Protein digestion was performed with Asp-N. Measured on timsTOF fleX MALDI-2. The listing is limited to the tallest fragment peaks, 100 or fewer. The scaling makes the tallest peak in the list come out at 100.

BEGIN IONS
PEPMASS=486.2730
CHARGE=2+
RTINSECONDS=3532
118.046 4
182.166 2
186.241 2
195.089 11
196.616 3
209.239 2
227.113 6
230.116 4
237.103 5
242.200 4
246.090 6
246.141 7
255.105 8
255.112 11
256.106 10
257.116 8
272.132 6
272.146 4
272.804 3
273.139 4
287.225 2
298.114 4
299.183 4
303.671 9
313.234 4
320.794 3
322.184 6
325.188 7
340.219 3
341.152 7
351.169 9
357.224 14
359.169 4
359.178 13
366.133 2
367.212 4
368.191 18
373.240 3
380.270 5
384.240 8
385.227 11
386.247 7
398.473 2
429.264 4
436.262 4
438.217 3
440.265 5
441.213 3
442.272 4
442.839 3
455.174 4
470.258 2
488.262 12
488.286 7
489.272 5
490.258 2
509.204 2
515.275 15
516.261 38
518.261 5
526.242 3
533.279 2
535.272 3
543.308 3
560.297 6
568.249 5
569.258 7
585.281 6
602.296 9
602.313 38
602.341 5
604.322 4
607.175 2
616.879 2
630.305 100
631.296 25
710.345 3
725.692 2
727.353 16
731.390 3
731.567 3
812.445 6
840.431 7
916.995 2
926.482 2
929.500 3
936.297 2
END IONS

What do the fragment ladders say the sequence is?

The precursor appears at m/z 486.2730 with charge 2+; its neutral mass is 970.531 Da.

We read the b series from the N-terminus, starting from a proton (1.007):
b2 272.132: +271.125 = possibly D + R (order not shown)
b3 385.227: +113.095 = L/I
b4 516.261: +131.034 = M
b5 630.305: +114.044 = N
b6 727.353: +97.048 = P
b7 840.431: +113.078 = L/I
Delta mass, final b ion to full peptide (MH+ minus water): 113.10 = L/I

These steps get as far as [271.125]LMNPLL, leaving the gaps open. Any L could be I.

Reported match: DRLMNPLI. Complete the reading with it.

The gap of 271.125 is DR, calculated 271.128.
Whole peptide: calculated 970.527 Da, measured 970.531.

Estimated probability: 95%
Fragment annotation:
255.105: b2-NH3+
272.132: b2+
325.188: internal NPL
357.224: a3+
367.212: b3-H2O+
368.191: b3-NH3+
385.227: b3+
488.262: a4+
515.275: internal RLMN
516.261: b4+
630.305: b5+
727.353: b6+
812.445: a7+
840.431: b7+